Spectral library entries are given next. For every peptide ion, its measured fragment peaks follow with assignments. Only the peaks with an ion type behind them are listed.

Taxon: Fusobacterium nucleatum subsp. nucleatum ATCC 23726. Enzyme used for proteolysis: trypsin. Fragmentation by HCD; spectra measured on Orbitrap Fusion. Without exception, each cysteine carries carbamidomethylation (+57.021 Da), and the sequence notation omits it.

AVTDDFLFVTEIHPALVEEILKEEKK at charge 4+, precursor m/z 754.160
171.113 | 0.58 (b2)
275.208 | 0.16 (y2)
284.197 | 0.12 (ALV internal)
314.099 | 0.11 (TDD-H2O internal)
332.109 | 0.81 (TDD internal)
376.187 | 0.20 (DFL internal)
378.130 | 0.23 (DDF internal)
477.235 | 0.15 (FVTE internal)
479.178 | 0.23 (TDDF internal)
481.242 | 0.26 (TEIH internal)
515.283 | 0.14 (y4-H2O)
533.293 | 0.12 (y4)
661.390 | 0.19 (y5)
763.446 | 0.33 (y13++)
774.473 | 0.19 (y6)
822.969 | 0.16 (y14-H2O++)
823.473 | 0.26 (y14-H2O++ M+1)
831.976 | 0.25 (y14++)
888.516 | 0.12 (y15++)
1003.561 | 0.44 (y17++)
1053.098 | 0.28 (y18++)
1126.629 | 0.38 (y19++)
1145.642 | 0.17 (y9)
1183.167 | 0.11 (y20++)
1244.708 | 0.15 (y10)
1428.828 | 0.13 (y12)
1525.885 | 1.00 (y13)
1662.938 | 0.17 (y14)
Chance of being right: 99%